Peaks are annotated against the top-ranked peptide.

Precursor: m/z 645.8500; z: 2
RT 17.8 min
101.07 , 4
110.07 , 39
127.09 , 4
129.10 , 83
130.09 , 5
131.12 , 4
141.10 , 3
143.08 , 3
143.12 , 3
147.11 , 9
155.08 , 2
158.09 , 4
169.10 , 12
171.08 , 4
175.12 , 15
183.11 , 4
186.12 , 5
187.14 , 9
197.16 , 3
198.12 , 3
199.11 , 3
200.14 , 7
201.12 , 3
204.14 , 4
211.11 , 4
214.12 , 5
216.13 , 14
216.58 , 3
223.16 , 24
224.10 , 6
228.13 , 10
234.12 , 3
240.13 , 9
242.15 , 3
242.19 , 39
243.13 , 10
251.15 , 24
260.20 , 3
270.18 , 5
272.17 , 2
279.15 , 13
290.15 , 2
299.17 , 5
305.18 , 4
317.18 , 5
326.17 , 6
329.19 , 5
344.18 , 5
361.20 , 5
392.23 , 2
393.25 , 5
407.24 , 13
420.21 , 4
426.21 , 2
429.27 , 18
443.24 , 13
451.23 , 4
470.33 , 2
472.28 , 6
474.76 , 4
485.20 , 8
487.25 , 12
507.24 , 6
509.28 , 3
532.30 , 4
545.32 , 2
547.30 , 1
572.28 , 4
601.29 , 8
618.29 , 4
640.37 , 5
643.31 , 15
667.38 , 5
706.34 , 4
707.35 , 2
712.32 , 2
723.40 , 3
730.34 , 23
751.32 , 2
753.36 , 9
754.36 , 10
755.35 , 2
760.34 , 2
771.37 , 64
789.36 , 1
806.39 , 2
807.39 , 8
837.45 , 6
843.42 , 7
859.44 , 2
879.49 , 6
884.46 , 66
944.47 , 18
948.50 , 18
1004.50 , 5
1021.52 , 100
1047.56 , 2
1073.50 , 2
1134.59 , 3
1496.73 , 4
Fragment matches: 175.12 (y1 +R) | 272.17 (y2 +P) | 329.19 (y3 +G) | 443.24 (y4 +N) | 572.28 (y5 +E) | 643.31 (y6 +A) | 771.37 (y7 +Q) | 884.46 (y8 +I) | 1021.52 (y9 +H) | 270.18 (b2 +[Carbamidomethyl]-VI) | 407.24 (b3 +H) | 158.09 (y1-NH3) | 426.21 (y4-NH3) | 753.36 (y7-H2O) | 1004.50 (y9-NH3) | 129.10 (a1) | 242.19 (a2) | 127.09 (internal GP-CO) | 155.08 (internal GP) | 223.16 (internal IH-CO) | 242.15 (internal IQ) | 251.15 (internal IH) | 101.07 (Q immonium) | 110.07 (H immonium)
Peptide: [Carbamidomethyl]-VIHIQAENGPR
Confidence: 0.70

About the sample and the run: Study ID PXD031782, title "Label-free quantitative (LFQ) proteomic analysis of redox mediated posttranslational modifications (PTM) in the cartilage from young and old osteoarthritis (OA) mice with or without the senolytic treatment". Origin (species): Mus musculus. The sample: strain: C57BL/6; material: knee joint cartilage; health: osteoarthritis (anterior cruciate ligament transection). Protease for the digest: trypsin. Source instrument: Q Exactive HF.